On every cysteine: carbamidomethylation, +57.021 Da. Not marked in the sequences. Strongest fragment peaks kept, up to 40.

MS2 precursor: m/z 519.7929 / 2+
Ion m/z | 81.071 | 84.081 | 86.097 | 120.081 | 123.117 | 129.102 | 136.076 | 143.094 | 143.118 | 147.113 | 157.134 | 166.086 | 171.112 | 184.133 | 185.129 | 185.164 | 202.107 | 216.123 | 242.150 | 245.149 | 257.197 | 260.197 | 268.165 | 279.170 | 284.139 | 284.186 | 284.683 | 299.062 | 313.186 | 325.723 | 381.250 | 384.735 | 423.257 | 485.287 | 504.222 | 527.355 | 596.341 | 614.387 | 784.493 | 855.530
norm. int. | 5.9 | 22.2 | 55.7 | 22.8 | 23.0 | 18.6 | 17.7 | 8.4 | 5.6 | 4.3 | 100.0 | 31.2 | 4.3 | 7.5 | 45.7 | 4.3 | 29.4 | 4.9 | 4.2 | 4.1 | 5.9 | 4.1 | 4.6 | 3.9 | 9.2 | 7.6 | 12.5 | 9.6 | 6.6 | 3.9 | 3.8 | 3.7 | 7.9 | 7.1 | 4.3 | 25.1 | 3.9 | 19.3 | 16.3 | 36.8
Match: KKPWYGLF
Confidence: good, 90%
Mods: none; Molecular formula: C54H75N11O10; Monoisotopic mass: 1037.5698 Da; Intensity explained: 27%; Cleavages seen: 3 of 7; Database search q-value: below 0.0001; Protein: PDZ domain-containing protein (Esi_0082_0088, D8LTE7); Location: 211-218
What each peak is: 84.081: immonium K-NH3, 86.097: immonium L/I, 120.081: immonium F, 136.076: immonium Y, 166.086: y1, 257.197: b2, 279.170: y2, 504.222: PWYG internal
Apparently also in the isolation window: AIAGISPGLIK, charge 2, m/z 520.33; its peaks: 147.113: y1, 185.129: b2, 260.197: y2, 313.186: b4, 527.355: y5, 614.387: y6, 784.493: y8, 855.530: y9

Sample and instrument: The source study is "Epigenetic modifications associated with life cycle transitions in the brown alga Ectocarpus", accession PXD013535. The sample material stems from Ectocarpus siliculosus. Digested with trypsin. Fragmentation by HCD; spectra measured on Q Exactive HF-X.